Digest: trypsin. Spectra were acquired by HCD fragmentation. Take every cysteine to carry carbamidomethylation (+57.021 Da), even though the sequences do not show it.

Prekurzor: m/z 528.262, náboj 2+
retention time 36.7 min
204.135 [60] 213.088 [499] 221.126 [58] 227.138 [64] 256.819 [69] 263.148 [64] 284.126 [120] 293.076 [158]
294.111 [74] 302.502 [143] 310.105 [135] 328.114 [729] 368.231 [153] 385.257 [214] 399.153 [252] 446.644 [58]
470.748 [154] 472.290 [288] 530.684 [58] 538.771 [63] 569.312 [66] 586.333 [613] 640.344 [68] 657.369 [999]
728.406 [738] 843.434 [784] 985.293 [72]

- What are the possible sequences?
  DPDAANSPIR (99%)

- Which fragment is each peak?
  213.088 → b2
284.126 → PDA internal
310.105 → b3-H2O
328.114 → b3
368.231 → y3-NH3
385.257 → y3
399.153 → b4
470.748 → y9++
472.290 → y4
569.312 → y5-NH3
586.333 → y5
640.344 → y6-NH3
657.369 → y6
728.406 → y7
843.434 → y8